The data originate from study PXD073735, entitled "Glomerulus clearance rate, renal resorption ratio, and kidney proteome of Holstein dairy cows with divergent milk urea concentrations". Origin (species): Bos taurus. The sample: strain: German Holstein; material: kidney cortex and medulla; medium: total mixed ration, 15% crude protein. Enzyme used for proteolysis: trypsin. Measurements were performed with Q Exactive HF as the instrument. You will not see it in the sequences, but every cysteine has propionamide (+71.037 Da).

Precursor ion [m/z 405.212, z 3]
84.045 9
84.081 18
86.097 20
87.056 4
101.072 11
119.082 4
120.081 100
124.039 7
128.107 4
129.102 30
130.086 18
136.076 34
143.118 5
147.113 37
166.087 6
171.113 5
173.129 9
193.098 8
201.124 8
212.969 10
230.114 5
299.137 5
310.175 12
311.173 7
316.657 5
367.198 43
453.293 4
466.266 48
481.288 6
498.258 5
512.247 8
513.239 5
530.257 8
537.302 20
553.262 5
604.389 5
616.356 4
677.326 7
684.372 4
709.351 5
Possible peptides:
* VTQSNFAVGYK, 99%
Elemental formula: C55H84N14O17 | Calculated mass: 1212.6139 Da | Backbone bonds with an ion: 7 of 10 | From protein: Non-selective voltage-gated ion channel VDAC1 (VDAC1, P45879) | Residues: 164-174 | Protein's organism: Bos taurus | Neutral mass: 1212.614 Da
Identified fragments: 120.081 (immonium F) | 466.266 (y4) | 367.198 (y3) | 147.113 (y1) | 136.076 (immonium Y) | 129.102 (y1-H2O) | 537.302 (y5) | 84.081 (immonium K-NH3) | 130.086 (y1-NH3) | 310.175 (y2) | 101.072 (immonium Q) | 84.045 (immonium Q-NH3) | 173.129 (a2) | 530.257 (b5) | 512.247 (b5-H2O) | 201.124 (b2) | 311.173 (b3-H2O) | 677.326 (b6) | 143.118 (int AV-CO) | 230.114 (int TQ) | 171.113 (int AV) | 87.056 (immonium N) | 684.372 (y6)